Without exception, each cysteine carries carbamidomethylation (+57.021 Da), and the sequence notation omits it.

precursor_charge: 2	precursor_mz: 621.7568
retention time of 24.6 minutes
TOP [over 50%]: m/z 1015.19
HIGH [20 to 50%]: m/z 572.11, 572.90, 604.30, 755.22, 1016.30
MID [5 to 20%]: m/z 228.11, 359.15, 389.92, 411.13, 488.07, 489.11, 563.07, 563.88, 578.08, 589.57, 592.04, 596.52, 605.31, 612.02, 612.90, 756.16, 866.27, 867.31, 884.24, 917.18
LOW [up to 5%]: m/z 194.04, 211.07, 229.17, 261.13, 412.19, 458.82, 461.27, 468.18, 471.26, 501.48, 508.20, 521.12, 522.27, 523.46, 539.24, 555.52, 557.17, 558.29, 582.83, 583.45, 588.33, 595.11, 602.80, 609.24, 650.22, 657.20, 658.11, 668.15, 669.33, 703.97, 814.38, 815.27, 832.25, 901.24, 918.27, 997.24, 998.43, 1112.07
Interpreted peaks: 411.13 y3+ +S(+79.97)PK | 539.24 y4+ +Q | 668.15 y5+ +E | 755.22 y6+ +S | 884.24 y7+ +E | 1015.19 y8+ +M | 508.20 y8++ | 228.11 b2+ +VQ | 359.15 b3+ +M | 488.07 b4+ +E | 832.25 b7+ +SEQ | 521.12 y4-H2O+ | 650.22 y5-H2O+ | 657.20 y6-H3PO4+ | 866.27 y7-H2O+ | 917.18 y8-H3PO4+ | 563.07 y9-H2O++ | 211.07 b2-NH3+ | 471.26 b4-NH3+ | 557.17 b5-H2O+ | 558.29 b5-NH3+ | 815.27 b7-NH3+ | 901.24 b8-H3PO4+ | 998.43 b9-H3PO4+ | 572.90 parent-H3PO4++ | 612.90 parent-H2O++ | 412.19 y3+ isotope | 756.16 y6+ isotope | 918.27 y8-H3PO4+ isotope | 1016.30 y8+ isotope
Hits:
1. VQMESEQS(+79.97)PK (very strong)
Molecular formula: C47H80N13O22PS | Precursor error: -0.7 ppm | Share of listed intensity explained: 61% | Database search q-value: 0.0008 | Order not shown by the fragments: V1-Q2, S8-K10

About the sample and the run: organism=Mus musculus. Tissue protein extracts separated by SDS-PAGE (65 µg), gel slices digested in-gel with trypsin; phosphopeptides enriched by SCX fractionation and IMAC; LC-MS/MS on LTQ-Velos-Orbitrap. Recorded for this sample: run type: fraction series; material: testis; extract: phosphopeptides, SCX-IMAC enrichment; fraction: 4. Cleavage enzyme: trypsin. Spectra were acquired by CID fragmentation. Fragments were measured at unit resolution, so match them within 0.5 m/z.